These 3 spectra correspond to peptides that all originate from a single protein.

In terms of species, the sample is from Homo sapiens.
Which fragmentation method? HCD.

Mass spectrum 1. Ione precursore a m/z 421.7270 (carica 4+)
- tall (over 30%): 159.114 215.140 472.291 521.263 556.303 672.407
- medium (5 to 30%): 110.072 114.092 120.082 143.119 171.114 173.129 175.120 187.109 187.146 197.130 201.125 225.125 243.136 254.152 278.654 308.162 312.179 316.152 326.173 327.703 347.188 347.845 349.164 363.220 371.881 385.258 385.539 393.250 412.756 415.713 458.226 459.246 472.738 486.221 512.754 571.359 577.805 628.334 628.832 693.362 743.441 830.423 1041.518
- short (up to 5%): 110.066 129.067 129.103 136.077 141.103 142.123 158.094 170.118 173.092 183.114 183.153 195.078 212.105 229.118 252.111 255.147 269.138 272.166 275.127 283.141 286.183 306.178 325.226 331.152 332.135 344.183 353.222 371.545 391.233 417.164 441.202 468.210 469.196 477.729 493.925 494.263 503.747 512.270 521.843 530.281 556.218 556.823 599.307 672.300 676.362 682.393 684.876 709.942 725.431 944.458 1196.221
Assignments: [(159.11, "a_2"), (521.26, "y_8^2"), (556.30, "y_4"), (215.14, "int. LT"), (693.36, "y_5"), (175.12, "y_1"), (110.07, "immonium H"), (512.75, "y_8-NH3^2"), (187.11, "b_2"), (326.17, "int. ELT-H2O"), (415.71, "y_6^2"), (187.15, "int. LT-CO"), (197.13, "int. LT-H2O"), (486.22, "int. PNHH"), (278.65, "y_4^2"), (349.16, "int. PNH"), (120.08, "immonium F"), (628.83, "y_10^2 isotope"), (201.13, "int. VE-CO"), (628.33, "y_10^2"), (577.81, "y_9^2"), (830.42, "y_6"), (225.13, "int. EL-H2O"), (1041.52, "y_8"), (472.74, "y_7^2"), (312.18, "y_2"), (243.14, "int. EL"), (347.85, "y_8^3"), (316.15, "b_3"), (385.54, "y_9^3"), (459.25, "y_3"), (347.19, "y_5^2"), (252.11, "int. NH"), (275.13, "int. HH"), (944.46, "y_7"), (530.28, "b_5"), (676.36, "y_11-NH3^2"), (512.27, "b_5-H2O"), (344.18, "int. ELT"), (212.11, "int. PN"), (229.12, "int. VE"), (684.88, "y_11^2"), (158.09, "y_1-NH3")]
Peptide: SVELTLPNHHPFHR
Certainty: 99%

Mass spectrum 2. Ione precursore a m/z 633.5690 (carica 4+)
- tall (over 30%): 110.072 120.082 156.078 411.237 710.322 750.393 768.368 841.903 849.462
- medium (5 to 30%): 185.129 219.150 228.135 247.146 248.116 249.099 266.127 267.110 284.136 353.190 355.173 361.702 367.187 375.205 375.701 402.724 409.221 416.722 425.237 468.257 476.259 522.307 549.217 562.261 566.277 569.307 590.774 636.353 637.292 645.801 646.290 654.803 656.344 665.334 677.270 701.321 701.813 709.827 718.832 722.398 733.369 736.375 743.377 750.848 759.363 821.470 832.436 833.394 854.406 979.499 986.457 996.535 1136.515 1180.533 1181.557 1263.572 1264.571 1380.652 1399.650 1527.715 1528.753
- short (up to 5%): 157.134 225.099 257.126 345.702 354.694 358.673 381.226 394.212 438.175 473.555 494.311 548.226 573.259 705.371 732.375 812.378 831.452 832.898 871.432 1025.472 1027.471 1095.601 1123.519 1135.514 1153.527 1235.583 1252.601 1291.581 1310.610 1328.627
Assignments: [(750.39, "b_7"), (156.08, "y_1"), (120.08, "immonium F"), (849.46, "b_8"), (841.90, "y_15^2"), (710.32, "y_13-NH3^2"), (768.37, "y_14^2"), (110.07, "immonium H"), (709.83, "y_13-H2O^2"), (996.54, "b_9"), (355.17, "y_3"), (267.11, "y_2-NH3"), (375.70, "b_7^2"), (219.15, "int. VF-CO"), (646.29, "y_12-NH3^2"), (833.39, "y_15-NH3^2"), (654.80, "y_12^2"), (986.46, "y_9"), (636.35, "b_6"), (1180.53, "y_11"), (733.37, "b_7-NH3"), (425.24, "b_8^2"), (590.77, "y_11^2"), (468.26, "y_4"), (718.83, "y_13^2"), (284.14, "y_2"), (569.31, "y_5"), (266.13, "y_2-H2O"), (228.14, "int. LN"), (522.31, "b_5"), (247.15, "int. VF"), (832.44, "b_8-NH3"), (409.22, "b_4"), (656.34, "y_6"), (367.19, "b_7-NH3^2"), (743.38, "y_7"), (979.50, "b_9-NH3"), (645.80, "y_12-H2O^2"), (185.13, "b_2"), (821.47, "a_8"), (375.21, "int. FVQ"), (759.36, "y_14-H2O^2"), (416.72, "b_8-NH3^2"), (562.26, "y_10^2"), (722.40, "a_7"), (854.41, "y_8-NH3"), (157.13, "a_2"), (1123.52, "y_10"), (1291.58, "y_12-NH3"), (732.38, "b_7-H2O"), (871.43, "y_8"), (832.90, "y_15-H2O^2"), (257.13, "int. QQ"), (225.10, "int. SH"), (1095.60, "b_10"), (381.23, "a_4"), (494.31, "a_5"), (831.45, "b_8-H2O"), (438.18, "int. QGHD")]
Peptide: LASHLNNVFVQQGHDQSSTLAQH
Certainty: 99%

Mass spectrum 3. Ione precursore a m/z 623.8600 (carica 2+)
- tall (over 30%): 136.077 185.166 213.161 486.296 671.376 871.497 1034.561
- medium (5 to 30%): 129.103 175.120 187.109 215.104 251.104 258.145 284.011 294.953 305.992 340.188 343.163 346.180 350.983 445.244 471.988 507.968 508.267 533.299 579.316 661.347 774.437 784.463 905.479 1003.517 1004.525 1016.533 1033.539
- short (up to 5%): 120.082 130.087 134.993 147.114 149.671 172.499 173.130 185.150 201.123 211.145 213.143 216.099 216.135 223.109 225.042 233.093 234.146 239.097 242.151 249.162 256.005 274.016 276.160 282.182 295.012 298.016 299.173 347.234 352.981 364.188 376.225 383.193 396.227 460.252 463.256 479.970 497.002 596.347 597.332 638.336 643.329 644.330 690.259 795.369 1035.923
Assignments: [(185.17, "a_2"), (486.30, "y_4"), (1034.56, "y_9"), (671.38, "y_6"), (871.50, "y_8"), (213.16, "b_2"), (136.08, "immonium Y"), (784.46, "y_7"), (251.10, "int. YS"), (340.19, "int. PLE"), (129.10, "y_1-H2O"), (258.15, "y_2-H2O"), (346.18, "int. IYS-H2O"), (445.24, "b_4-H2O"), (147.11, "y_1"), (223.11, "int. YS-CO"), (130.09, "y_1-NH3"), (376.23, "b_3"), (276.16, "y_2"), (597.33, "y_5-NH3"), (364.19, "int. IYS"), (396.23, "int. LGQP"), (596.35, "y_5-H2O"), (173.13, "int. SL-CO"), (299.17, "y_5-NH3^2"), (201.12, "int. SL"), (233.09, "int. YS-H2O"), (463.26, "b_4"), (211.15, "int. PL")]
Peptide: VIYSLGQPLEK
Certainty: 99%

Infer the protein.
Exocyst complex component 1 (EXOC1, Q9NV70).

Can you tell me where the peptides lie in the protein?
LASHLNNVFVQQGHDQSSTLAQH (347-369), SVELTLPNHHPFHR (370-383), VIYSLGQPLEK (767-777).

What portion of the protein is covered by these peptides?
The sequence coverage is 48 of 894 residues, equal to 5%.